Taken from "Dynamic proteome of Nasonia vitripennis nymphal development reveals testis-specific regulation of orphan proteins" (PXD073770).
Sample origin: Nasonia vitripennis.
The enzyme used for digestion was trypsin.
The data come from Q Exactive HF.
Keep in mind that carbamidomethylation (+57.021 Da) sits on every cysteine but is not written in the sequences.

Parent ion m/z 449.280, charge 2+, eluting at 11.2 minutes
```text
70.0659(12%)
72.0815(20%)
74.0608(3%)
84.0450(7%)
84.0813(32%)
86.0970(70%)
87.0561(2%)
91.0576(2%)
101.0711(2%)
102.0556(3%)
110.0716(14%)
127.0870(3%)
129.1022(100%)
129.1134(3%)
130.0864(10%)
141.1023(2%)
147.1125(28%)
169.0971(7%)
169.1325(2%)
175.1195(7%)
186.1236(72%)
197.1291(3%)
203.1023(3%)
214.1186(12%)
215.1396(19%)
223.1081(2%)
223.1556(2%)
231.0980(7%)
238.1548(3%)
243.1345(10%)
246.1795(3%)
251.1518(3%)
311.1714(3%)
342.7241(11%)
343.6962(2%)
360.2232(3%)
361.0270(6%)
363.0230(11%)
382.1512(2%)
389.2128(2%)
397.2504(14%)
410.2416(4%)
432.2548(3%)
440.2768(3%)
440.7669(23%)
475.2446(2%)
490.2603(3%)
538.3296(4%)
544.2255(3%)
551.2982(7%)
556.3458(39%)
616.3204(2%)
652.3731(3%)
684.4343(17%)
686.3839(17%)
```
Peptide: NVKPVNVK
How sure: 0.99
Formula: C40H72N12O11
Theoretical neutral mass: 896.5444 Da
Bond coverage: 5 of 7
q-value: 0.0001
Residues the ladder does not order: N1-V2, P4-V5
Peak assignments:
```text
70.0659(12%) imm(P)
72.0815(20%) imm(V)
74.0608(3%) unknown
84.0450(7%) unknown
84.0813(32%) imm(K-NH3)
86.0970(70%) unknown
87.0561(2%) a1+
91.0576(2%) unknown
101.0711(2%) unknown
102.0556(3%) unknown
110.0716(14%) unknown
127.0870(3%) unknown
129.1022(100%) y1-H2O+
129.1134(3%) unknown
130.0864(10%) y1-NH3+
141.1023(2%) unknown
147.1125(28%) y1+
169.0971(7%) unknown
169.1325(2%) internal-PV-CO
175.1195(7%) unknown
186.1236(72%) a2+
197.1291(3%) internal-PV
203.1023(3%) unknown
214.1186(12%) b2+
215.1396(19%) unknown
223.1081(2%) unknown
223.1556(2%) unknown
231.0980(7%) unknown
238.1548(3%) unknown
243.1345(10%) unknown
246.1795(3%) y2+
251.1518(3%) unknown
311.1714(3%) internal-PVN
342.7241(11%) y6++
343.6962(2%) unknown
360.2232(3%) y3+
361.0270(6%) unknown
363.0230(11%) unknown
382.1512(2%) unknown
389.2128(2%) unknown
397.2504(14%) unknown
410.2416(4%) internal-PVNV
432.2548(3%) unknown
440.2768(3%) precursor-H2O++
440.7669(23%) precursor-NH3++
475.2446(2%) unknown
490.2603(3%) unknown
538.3296(4%) b5+
544.2255(3%) unknown
551.2982(7%) unknown
556.3458(39%) y5+
616.3204(2%) unknown
652.3731(3%) b6+
684.4343(17%) y6+
686.3839(17%) unknown
```